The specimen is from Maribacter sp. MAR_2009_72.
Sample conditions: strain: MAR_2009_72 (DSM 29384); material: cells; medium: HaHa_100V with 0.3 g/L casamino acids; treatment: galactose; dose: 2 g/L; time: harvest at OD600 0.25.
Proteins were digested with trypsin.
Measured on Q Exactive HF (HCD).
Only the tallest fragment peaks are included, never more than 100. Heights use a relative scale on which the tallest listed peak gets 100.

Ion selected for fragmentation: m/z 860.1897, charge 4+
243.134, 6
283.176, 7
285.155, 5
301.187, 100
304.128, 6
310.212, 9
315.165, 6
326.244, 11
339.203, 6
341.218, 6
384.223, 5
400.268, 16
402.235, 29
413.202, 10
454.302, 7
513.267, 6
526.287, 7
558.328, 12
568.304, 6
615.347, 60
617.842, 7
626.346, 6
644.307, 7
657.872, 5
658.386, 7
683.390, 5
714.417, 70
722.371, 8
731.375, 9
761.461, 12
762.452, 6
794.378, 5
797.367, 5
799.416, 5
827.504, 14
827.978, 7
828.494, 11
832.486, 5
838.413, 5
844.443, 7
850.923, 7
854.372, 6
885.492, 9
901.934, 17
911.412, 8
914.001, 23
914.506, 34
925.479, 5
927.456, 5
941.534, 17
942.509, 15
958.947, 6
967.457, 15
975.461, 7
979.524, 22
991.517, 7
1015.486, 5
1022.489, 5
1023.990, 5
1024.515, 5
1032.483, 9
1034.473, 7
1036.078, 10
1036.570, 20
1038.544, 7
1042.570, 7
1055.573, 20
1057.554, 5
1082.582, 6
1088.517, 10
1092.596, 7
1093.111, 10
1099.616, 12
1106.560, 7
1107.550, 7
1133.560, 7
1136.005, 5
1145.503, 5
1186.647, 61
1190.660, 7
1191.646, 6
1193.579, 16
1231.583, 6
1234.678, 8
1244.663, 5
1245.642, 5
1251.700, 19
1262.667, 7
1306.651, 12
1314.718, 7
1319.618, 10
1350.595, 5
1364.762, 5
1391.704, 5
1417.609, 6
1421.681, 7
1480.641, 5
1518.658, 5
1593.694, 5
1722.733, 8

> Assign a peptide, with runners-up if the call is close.
IIVQGFTGSEGTFHAEQMIEYGTNIVGGVTPGK
Certainty: 90%

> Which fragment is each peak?
301.187 (y3+); 714.417 (y8+); 615.347 (y7+); 402.235 (y4+); 901.934 (b17++); 941.534 (y10+); 967.457 (b18++); 827.504 (y9+); 558.328 (y6+); 1099.616 (y12+); 326.244 (b3+); 1088.517 (b20++); 885.492 (b9-H2O+); 658.386 (b6+); 454.302 (b4+); 1262.667 (y13+); 283.176 (y3-H2O+); 1042.570 (y11+); 341.218 (IVQ internal); 1082.582 (y12-NH3+); 315.165 (GGVT internal); 958.947 (b18-NH3++); 243.134 (IE internal); 1015.486 (b19-NH3++); 1244.663 (y13-H2O+); 1023.990 (b19++); 1245.642 (y13-NH3+); 285.155 (VQG internal); 1391.704 (y14+); 384.223 (y4-H2O+); 927.456 (y27+++)
Probable co-eluting peptide: IKELNTENLPVILMGDLNLKPQEAPIQYLK, charge 4, m/z 859.48; its peaks: 832.486 (y7+); 1055.573 (b9+); 1186.647 (y10+); 1251.700 (b11+)